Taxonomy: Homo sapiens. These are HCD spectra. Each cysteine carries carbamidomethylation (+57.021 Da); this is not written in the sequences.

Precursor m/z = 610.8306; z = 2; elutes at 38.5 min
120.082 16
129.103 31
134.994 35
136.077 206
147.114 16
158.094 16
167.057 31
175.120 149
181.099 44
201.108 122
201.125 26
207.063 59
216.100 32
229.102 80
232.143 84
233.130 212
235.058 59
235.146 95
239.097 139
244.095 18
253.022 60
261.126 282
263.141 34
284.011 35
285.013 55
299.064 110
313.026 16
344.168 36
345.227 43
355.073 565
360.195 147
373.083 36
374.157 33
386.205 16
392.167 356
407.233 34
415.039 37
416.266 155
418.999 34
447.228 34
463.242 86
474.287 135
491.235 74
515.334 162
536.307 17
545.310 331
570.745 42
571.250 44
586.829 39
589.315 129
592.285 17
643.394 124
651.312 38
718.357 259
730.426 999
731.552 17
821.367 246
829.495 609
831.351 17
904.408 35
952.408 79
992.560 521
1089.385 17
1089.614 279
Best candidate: MPYVSQVAIGR
Chance of being right: 99%
Other contenders: none in contention
Modifications: none; Calculated mass: 1219.6383 Da; Precursor error: +6.8 ppm; Bonds covered: 10 of 10; Protein: UDP-glucose 4-epimerase (GALE, Q14376); Neutral mass: 1219.647 Da; Residues the ladder does not order: none
Peak identities:
120.082 16 unassigned
129.103 31 unassigned
134.994 35 unassigned
136.077 206 imm. Y
147.114 16 unassigned
158.094 16 y1-NH3
167.057 31 unassigned
175.120 149 y1
181.099 44 unassigned
201.108 122 a2
201.125 26 unassigned
207.063 59 unassigned
216.100 32 SQ internal
229.102 80 b2
232.143 84 y2
233.130 212 PY-CO internal
235.058 59 unassigned
235.146 95 YV-CO internal
239.097 139 unassigned
244.095 18 unassigned
253.022 60 unassigned
261.126 282 PY internal
263.141 34 YV internal
284.011 35 unassigned
285.013 55 unassigned
299.064 110 unassigned
313.026 16 unassigned
344.168 36 unassigned
345.227 43 y3
355.073 565 unassigned
360.195 147 PYV internal
373.083 36 unassigned
374.157 33 b3-H2O
386.205 16 SQVA internal
392.167 356 b3
407.233 34 unassigned
415.039 37 unassigned
416.266 155 y4
418.999 34 unassigned
447.228 34 PYVS internal
463.242 86 a4
474.287 135 unassigned
491.235 74 b4
515.334 162 y5
536.307 17 y10-H2O²⁺
545.310 331 y10²⁺
570.745 42 unassigned
571.250 44 unassigned
586.829 39 unassigned
589.315 129 unassigned
592.285 17 unassigned
643.394 124 y6
651.312 38 unassigned
718.357 259 unassigned
730.426 999 y7
731.552 17 unassigned
821.367 246 unassigned
829.495 609 y8
831.351 17 unassigned
904.408 35 unassigned
952.408 79 unassigned
992.560 521 y9
1089.385 17 unassigned
1089.614 279 y10